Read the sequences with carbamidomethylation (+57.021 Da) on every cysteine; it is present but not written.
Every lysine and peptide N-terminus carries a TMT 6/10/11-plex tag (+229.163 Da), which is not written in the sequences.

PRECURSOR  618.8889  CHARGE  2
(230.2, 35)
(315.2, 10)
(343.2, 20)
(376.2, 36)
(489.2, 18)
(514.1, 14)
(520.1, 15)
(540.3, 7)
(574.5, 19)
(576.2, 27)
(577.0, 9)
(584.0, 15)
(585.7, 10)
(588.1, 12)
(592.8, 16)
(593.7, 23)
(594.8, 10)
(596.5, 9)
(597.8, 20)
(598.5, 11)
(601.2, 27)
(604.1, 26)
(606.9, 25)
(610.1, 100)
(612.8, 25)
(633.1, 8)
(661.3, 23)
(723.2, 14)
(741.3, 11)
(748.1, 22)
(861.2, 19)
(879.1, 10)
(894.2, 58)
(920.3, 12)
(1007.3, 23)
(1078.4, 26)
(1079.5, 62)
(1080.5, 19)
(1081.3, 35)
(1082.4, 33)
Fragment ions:
376.2,y_1
489.2,y_2
576.2,y_3
723.2,y_4
894.2,y_6
343.2,b_1
514.1,b_3
661.3,b_4
748.1,b_5
861.2,b_6
315.2,a_1
610.1,precursor-H2O++
577.0,y_3 isotope
Best match: LGNFSLK
ID confidence: 0.95
Precursor error: -0.9 ppm | Matched intensity: 40% | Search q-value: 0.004 | From protein: Terminal uridylyltransferase 7 (Tut7, Q5BLK4) | Residues: 494-500 | Precursor neutral mass: 1235.763 Da

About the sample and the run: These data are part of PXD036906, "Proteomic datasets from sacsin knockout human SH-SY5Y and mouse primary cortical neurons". The biological material was derived from Mus musculus. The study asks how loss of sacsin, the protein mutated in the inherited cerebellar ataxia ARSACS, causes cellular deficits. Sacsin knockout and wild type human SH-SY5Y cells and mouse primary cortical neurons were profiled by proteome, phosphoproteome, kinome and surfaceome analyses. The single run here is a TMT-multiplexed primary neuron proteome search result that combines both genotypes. enzyme=trypsin. Fragmentation | CID. Fragment m/z values are accurate only to about 0.5.